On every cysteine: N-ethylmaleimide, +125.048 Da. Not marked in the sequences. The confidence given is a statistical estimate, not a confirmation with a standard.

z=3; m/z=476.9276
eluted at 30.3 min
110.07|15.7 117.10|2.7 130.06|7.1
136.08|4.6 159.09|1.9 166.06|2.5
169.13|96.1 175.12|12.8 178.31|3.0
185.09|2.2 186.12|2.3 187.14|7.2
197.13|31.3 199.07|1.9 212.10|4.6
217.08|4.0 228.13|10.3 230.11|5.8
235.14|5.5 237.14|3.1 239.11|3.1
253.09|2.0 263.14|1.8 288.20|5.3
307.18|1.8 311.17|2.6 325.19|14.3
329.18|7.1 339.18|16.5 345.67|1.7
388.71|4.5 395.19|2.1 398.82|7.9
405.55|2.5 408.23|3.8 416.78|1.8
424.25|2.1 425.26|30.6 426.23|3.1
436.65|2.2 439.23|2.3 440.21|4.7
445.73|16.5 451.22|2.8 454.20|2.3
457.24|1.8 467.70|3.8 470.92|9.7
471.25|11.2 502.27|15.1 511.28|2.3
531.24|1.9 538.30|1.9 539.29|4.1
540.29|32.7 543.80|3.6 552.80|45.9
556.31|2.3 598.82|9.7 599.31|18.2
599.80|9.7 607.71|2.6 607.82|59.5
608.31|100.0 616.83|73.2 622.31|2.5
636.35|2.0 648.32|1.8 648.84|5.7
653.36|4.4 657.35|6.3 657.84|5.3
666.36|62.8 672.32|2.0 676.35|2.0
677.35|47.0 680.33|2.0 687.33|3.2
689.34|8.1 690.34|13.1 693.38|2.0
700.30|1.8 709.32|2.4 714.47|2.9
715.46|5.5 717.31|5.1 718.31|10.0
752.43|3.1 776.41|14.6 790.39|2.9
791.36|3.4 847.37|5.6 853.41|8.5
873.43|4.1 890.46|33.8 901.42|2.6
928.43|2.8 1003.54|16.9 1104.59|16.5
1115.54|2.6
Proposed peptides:
* PVQTINVHDHLR (confidence 99%)
Chemical formula: C62H101N21O18; Precursor error: -1.7 ppm; Explained intensity: 78%; Backbone bonds with an ion: 11 of 11; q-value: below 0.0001
Assignments: 110.07 is immonium H, 169.13 is a2, 175.12 is y1, 197.13 is b2, 212.10 is internal-QT-18, 228.13 is internal-VQ, 230.11 is internal-QT, 237.14 is internal-VH, 253.09 is internal-HD, 288.20 is y2, 307.18 is b3-18, 311.17 is internal-VQT-18, 325.19 is b3, 329.18 is internal-VQT, 339.18 is y5^2, 388.71 is y6^2, 408.23 is b4-18, 425.26 is y3, 426.23 is b4, 445.73 is y7^2, 457.24 is internal-QTIN, 470.92 is prec-18^3, 471.25 is prec-17^3, 502.27 is y8^2, 540.29 is y4, 543.80 is y9-18^2, 552.80 is y9^2, 607.82 is y10-18^2, 608.31 is y10-17^2, 616.83 is y10^2, 653.36 is b6, 657.35 is y11-18^2, 666.36 is y11^2, 677.35 is y5, 752.43 is b7, 776.41 is y6, 873.43 is y7-17, 890.46 is y7, 1003.54 is y8, 1104.59 is y9

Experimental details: Species listed for the study: Yarrowia lipolytica and Rhodotorula toruloides. For digestion, trypsin was used. How were the ions fragmented? By HCD.